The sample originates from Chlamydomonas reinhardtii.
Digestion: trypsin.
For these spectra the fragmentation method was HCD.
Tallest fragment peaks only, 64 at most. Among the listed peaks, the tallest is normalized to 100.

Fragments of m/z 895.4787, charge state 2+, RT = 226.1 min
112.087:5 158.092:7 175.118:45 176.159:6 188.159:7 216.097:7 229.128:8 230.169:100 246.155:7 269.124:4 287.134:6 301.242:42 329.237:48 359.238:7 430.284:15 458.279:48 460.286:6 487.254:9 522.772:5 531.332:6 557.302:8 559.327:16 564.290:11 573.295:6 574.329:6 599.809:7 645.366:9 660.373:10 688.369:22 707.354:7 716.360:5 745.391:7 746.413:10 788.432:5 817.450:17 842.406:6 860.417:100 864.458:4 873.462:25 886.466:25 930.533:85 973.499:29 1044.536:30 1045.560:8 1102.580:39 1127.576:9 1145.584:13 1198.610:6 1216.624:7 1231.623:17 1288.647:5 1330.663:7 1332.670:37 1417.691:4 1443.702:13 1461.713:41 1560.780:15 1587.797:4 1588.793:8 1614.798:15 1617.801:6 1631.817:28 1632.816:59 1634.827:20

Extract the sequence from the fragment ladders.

Precursor record: m/z 895.4787 | charge 2+ | neutral mass 1788.943 Da.

y ions read from the C-terminal end; the starting point is water plus a proton (19.018):
y1 175.118: +156.100 = R
y2 246.155: +71.037 = A
y3 359.238: +113.083 = L/I
y4 460.286: +101.048 = T
y5 574.329: +114.043 = N
y6 645.366: +71.037 = A
y7 746.413: +101.047 = T
y8 817.450: +71.037 = A
y9 930.533: +113.083 = L/I
y10 1045.560: +115.027 = D
y11 1102.580: +57.020 = G
y12 1231.623: +129.043 = E
y13 1332.670: +101.047 = T
y14 1461.713: +129.043 = E
Remaining mass between the last y ion and MH+: 328.24 = V with the terminal +229.16

b series (read from the N-terminus; start 1.007, a proton):
b1 329.237: +328.230 = V with the terminal +229.16
b2 458.279: +129.042 = E
b3 559.327: +101.048 = T
b4 688.369: +129.042 = E
b5 745.391: +57.022 = G
b6 860.417: +115.026 = D
b7 973.499: +113.082 = L/I
b8 1044.536: +71.037 = A
b9 1145.584: +101.048 = T
b10 1216.624: +71.040 = A
b11 1330.663: +114.039 = N

[TMT6plex]-VETEGDIATANTLAR matches; calculated mass 1788.942 Da. These steps cannot tell L from I.

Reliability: very strong
Explained peaks: R-17 immonium 112.09, y1-17 158.09, y1 175.12, int. NT 216.10, y2-17 229.13, cleaved tag 230.17, y2 246.16, int. TAN-18 269.12, int. TAN 287.13, a1 301.24, b1 329.24, y3 359.24, a2 430.28, b2 458.28, y4 460.29, a3 531.33, y5-17 557.30, b3 559.33, y5 574.33, y6 645.37, a4 660.37, b4 688.37, b5 745.39, y7 746.41, y8 817.45, b6-18 842.41, b6 860.42, p-18^2+ 886.47, y9 930.53, b7 973.50, b8 1044.54, y10 1045.56, y11 1102.58, b9-18 1127.58, b9 1145.58, b10-18 1198.61, b10 1216.62, y12 1231.62, b11 1330.66, y13 1332.67, y14-18 1443.70, y14 1461.71